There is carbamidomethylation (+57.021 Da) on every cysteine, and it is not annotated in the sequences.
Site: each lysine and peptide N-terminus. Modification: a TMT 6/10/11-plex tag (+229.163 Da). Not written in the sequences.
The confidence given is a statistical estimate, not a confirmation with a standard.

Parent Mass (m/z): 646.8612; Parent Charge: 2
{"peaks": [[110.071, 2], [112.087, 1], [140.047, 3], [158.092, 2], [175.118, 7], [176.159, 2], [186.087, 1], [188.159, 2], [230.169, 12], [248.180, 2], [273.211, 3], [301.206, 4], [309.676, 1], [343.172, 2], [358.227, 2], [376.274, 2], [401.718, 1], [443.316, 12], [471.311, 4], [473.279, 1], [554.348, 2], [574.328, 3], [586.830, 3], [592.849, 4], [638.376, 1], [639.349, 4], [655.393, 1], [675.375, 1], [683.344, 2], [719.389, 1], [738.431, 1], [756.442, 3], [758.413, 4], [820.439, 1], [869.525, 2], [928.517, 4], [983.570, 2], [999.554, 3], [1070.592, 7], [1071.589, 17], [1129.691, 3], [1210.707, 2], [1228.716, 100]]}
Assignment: AGIM[Oxidation]TTLNAR
Reliability: near certain, 99%
Could also be: none
Modified residues: oxidation on M4
Molecular formula: C51[13C]4H98N15[15N]O17S
Monoisotopic mass: 1291.7121 Da
Precursor error: -3.3 ppm
Explained intensity: 32%
Cleavages seen: 7 of 9
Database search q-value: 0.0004
Source protein: DNA replication licensing factor MCM7 (MCM7, A7SEF9)
Residues: 472-481
Organism: Nematostella vectensis
Neutral mass: 1291.708 Da
Marked peaks: 112.087 immonium R-NH3, 158.092 y(1)-NH3, 175.118 y(1), 230.169 whole tag, 273.211 a(1), 301.206 b(1), 343.172 y(3)-NH3, 358.227 b(2), 443.316 a(3), 471.311 b(3), 473.279 y(4), 554.348 b(4)-CH4SO, 574.328 y(5), 655.393 b(5)-CH4SO, 675.375 y(6), 719.389 b(5), 756.442 b(6)-CH4SO, 758.413 y(7)-CH4SO, 820.439 b(6), 869.525 b(7)-CH4SO, 928.517 y(9)-CH4SO, 983.570 b(8)-CH4SO

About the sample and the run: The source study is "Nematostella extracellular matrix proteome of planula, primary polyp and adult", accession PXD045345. Sample species: Nematostella vectensis. The sample: material: decellularized mesoglea (extracellular matrix). The proteins had been digested by trypsin. Instrument for these spectra: Q Exactive.